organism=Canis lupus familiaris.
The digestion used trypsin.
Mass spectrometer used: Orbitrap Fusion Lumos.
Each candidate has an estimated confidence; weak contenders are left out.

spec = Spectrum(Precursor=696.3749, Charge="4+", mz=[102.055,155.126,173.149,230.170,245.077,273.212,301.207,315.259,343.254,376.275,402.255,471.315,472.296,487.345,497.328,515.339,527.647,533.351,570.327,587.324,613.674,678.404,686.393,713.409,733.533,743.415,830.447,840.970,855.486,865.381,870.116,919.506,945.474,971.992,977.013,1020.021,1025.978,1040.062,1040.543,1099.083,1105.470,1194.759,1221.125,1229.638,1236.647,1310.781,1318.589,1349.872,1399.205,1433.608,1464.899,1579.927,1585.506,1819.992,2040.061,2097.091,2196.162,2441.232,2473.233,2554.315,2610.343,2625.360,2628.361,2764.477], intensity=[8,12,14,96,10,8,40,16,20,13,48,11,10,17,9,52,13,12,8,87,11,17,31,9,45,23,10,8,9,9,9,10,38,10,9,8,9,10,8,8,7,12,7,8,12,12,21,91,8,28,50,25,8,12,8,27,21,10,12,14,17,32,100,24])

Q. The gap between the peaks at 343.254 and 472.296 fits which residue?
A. Delta = 129.042; match: glutamate (E) (residue mass 129.043).

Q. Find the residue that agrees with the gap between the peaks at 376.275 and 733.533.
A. A gap of 357.258 fits lysine (K) with a TMT 6/10/11-plex tag, residue mass 357.258.

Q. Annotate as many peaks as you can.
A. 376.275 [y1] | 733.533 [y2] | 1349.872 [y6] | 1464.899 [y7] | 1579.927 [y8] | 570.327 [y9 3+] | 919.506 [y10 2+] | 2040.061 [y12] | 2097.091 [y13] | 2196.162 [y14] | 343.254 [b1] | 472.296 [b2] | 587.324 [b3] | 686.393 [b4] | 743.415 [b5] | 830.447 [b6] | 945.474 [b7] | 1318.589 [b10] | 1433.608 [b11] | 1819.992 [y10-H2O] | 1040.543 [y13-NH3 2+] | 315.259 [a1] | 245.077 [internal ED] | 102.055 [imm E] | 230.170 [whole tag]

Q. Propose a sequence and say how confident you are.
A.
- [+229.1629]-IEDVGSDEEDDSGK[+229.1629]DK[+229.1629]K[+229.1629], probability 99%

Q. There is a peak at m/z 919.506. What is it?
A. That peak, m/z 919.506, is y10 2+: the last 10 residues (EEDDSGKDKK), charge 2+.

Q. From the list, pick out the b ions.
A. b1, b2, b3, b4, b5, b6, b7, b10 and b11.

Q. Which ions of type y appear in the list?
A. y1, y2, y6, y7, y8, y9, y10, y12, y13 and y14.